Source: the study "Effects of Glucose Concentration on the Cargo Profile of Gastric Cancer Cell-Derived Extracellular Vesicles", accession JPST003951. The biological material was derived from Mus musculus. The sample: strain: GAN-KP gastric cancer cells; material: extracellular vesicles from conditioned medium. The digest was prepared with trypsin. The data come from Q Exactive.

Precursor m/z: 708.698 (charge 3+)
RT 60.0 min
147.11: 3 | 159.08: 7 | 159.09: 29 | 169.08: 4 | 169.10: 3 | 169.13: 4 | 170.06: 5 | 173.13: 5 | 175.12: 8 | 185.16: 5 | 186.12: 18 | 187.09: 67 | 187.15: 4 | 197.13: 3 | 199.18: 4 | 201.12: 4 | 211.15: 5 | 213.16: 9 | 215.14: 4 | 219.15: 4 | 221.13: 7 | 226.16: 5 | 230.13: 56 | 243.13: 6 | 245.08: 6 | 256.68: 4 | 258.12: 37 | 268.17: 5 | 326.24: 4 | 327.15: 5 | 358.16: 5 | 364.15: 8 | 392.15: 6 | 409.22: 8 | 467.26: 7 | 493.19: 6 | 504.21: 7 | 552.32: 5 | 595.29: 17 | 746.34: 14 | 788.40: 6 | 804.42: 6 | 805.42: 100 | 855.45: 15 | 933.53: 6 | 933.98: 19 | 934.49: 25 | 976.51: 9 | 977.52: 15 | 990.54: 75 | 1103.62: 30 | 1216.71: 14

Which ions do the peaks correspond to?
{"175.12": "y1", "409.22": "y3", "595.29": "y5", "805.42": "y7", "933.53": "y8", "467.26": "y8++", "990.54": "y9", "1103.62": "y10", "552.32": "y10++", "1216.71": "y11", "804.42": "y14++", "933.98": "y17++", "258.12": "b2", "788.40": "y7-NH3", "327.15": "b3-H2O", "230.13": "a2", "159.08": "internal-SA", "186.12": "internal-GK", "211.15": "internal-PI", "215.14": "internal-EL-CO", "226.16": "internal-KP", "243.13": "internal-EL", "245.08": "internal-DE", "268.17": "internal-PIG", "358.16": "internal-DEL", "364.15": "internal-TFD", "392.15": "internal-FDE", "493.19": "internal-TFDE", "159.09": "imm. W"}

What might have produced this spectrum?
{"AWSATFDELIGKPIGEFSR": "98%"}